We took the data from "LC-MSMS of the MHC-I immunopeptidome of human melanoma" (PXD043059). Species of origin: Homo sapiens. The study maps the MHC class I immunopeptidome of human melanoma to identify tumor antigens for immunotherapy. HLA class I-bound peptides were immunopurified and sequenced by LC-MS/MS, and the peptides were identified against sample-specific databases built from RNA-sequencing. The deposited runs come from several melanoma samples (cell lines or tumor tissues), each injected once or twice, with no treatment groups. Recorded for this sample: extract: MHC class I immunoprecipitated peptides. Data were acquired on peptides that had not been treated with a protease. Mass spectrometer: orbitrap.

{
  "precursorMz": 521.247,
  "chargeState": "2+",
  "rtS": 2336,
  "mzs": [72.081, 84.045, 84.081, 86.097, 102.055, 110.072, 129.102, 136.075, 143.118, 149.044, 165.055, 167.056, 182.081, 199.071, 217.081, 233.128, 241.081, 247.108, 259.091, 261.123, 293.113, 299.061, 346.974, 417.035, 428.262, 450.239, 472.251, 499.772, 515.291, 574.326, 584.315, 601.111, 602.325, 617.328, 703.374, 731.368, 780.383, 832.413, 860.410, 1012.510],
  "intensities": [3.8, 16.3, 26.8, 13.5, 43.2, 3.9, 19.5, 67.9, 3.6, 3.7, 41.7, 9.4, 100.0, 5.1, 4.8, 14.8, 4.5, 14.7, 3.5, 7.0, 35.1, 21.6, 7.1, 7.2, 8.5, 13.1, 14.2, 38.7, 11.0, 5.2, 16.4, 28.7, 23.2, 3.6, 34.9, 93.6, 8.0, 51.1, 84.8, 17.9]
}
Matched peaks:
ion	m/z
y1+ +Y	182.08
b4+	428.26
b5+ +S	515.29
b6+ +S	602.33
b7+ +E	731.37
b8+ +E	860.41
y2-H2O+	293.11
b6-H2O+	584.32
a7+	703.37
a8+	832.41
int SE-H2O	199.07
int SE	217.08
int EE-H2O	241.08
int EE	259.09
imm. E-H2O	84.05
imm. L/I	86.10
imm. E	102.06
imm. Y	136.08
What it could be:
1. RGITSSEEY (0.99)
Modifications: none | Molecular formula: C43H68N12O18 | Share of listed intensity explained: 66% | Bond coverage: 5 of 8 | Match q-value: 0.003 | Measured neutral mass: 1040.479 Da | Residues whose order the peaks leave open: R1-T4